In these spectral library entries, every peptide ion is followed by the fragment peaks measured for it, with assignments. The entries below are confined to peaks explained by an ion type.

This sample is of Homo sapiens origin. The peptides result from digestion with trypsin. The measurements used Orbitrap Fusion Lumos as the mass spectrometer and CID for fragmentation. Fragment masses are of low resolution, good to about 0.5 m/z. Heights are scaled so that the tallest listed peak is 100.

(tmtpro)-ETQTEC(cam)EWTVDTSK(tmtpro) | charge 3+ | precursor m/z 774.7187
451.4=52 "y1";
452.4=11 "y1 13C";
538.4=32 "y2";
539.6=5 "y2 13C";
591.9=9 "b7(2+)";
639.4=11 "y3";
640.3=4 "y3 13C";
663.4=4 "b3";
685.1=14 "b8(2+)";
726.5=36 "b9-18(2+)";
735.6=31 "b9(2+)";
754.4=39 "y4";
755.5=11 "y4 13C";
764.6=4 "b4";
785.1=11 "b10(2+)";
835.5=6 "y5-18";
842.4=3 "b11(2+)";
853.6=7 "y5";
893.3=87 "b12(2+) or b5";
927.8=100 "b13-18(2+)";
954.4=3 "y6";
1053.5=4 "b6";
1182.6=11 "b7";
1183.6=7 "b7 13C";
1368.7=3 "b8";
1369.6=3 "b8 13C"
Probability: 0.99

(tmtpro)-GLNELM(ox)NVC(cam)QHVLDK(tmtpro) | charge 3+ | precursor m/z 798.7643
451.5=53 "y1";
566.4=25 "y2";
679.5=66 "y3";
680.4=23 "y3 13C";
708.9=13 "y9(2+)";
809.3=40 "b11(2+)";
831.6=10 "b5";
858.8=100 "b12(2+)";
915.4=42 "y5 or b13(2+)";
972.7=44 "b14(2+)";
978.6=26 "b6"
Probability: 0.99

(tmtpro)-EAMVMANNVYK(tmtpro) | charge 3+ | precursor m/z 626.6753
451.4=33 "y1";
452.3=3 "y1 13C";
583.3=47 "b8(2+)";
614.4=100 "y2";
615.3=23 "y2 13C";
620.9=25 "precursor-18(3+)";
633.0=55 "b9(2+)";
713.4=6 "y3";
714.4=32 "b10(2+)";
735.4=17 "b4";
866.4=9 "b5";
937.4=4 "b6"
Probability: 0.99

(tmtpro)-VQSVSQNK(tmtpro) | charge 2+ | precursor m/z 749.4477
376.3=11 "a1";
404.3=36 "b1";
451.4=16 "y1";
565.3=23 "y2";
601.4=3 "b3-18";
619.3=17 "b3";
676.4=3 "y3-17";
690.5=6 "a4";
693.5=13 "y3";
700.3=11 "b4-18";
701.3=4 "b4-18 13C";
718.4=42 "b4";
719.4=4 "b4 13C";
740.8=100 "precursor-18(2+)";
780.4=55 "y4";
781.2=7 "y4 13C";
805.5=16 "b5";
879.5=14 "y5";
880.3=3 "y5 13C";
915.5=6 "b6-18";
933.6=13 "b6";
966.5=28 "y6";
967.6=4 "y6 13C";
1047.5=14 "b7";
1048.7=3 "b7 13C";
1076.5=4 "y7-18";
1077.5=9 "y7-17";
1078.5=5 "y7-17 13C";
1094.6=51 "y7";
1095.5=5 "y7 13C"
Probability: 0.99